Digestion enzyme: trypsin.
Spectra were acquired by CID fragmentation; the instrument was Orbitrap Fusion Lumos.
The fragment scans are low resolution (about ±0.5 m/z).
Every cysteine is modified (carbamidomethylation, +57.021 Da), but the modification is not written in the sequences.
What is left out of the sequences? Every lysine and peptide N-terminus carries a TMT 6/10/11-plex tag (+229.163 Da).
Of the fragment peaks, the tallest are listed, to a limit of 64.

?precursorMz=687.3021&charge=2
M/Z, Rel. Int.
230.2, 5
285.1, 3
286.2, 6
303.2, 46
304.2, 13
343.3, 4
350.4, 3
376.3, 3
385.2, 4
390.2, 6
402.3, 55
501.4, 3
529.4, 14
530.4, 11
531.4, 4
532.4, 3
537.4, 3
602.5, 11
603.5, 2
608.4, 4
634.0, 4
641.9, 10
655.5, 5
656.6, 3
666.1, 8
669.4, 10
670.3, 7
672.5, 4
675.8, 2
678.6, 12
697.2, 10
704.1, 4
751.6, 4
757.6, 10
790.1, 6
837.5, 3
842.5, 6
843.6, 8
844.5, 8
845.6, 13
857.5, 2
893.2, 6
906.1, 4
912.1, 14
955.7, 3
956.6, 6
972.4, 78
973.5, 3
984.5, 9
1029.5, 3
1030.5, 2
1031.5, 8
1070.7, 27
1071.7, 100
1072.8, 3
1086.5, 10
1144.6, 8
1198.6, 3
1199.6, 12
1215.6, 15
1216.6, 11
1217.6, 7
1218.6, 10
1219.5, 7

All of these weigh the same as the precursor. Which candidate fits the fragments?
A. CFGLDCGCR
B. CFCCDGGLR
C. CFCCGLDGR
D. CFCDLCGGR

CFCCDGGLR, candidate B.

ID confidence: 0.99
Matched peaks:
385.2,y4-NH3
390.2,b1
402.3,y4
537.4,b2
669.4,a3
678.6,p-H2O 2+
697.2,b3
837.5,y7
857.5,b4
972.4,b5
973.5,b5 M+1
984.5,y8
1029.5,b6
1030.5,b6 M+1
1086.5,b7
1199.6,b8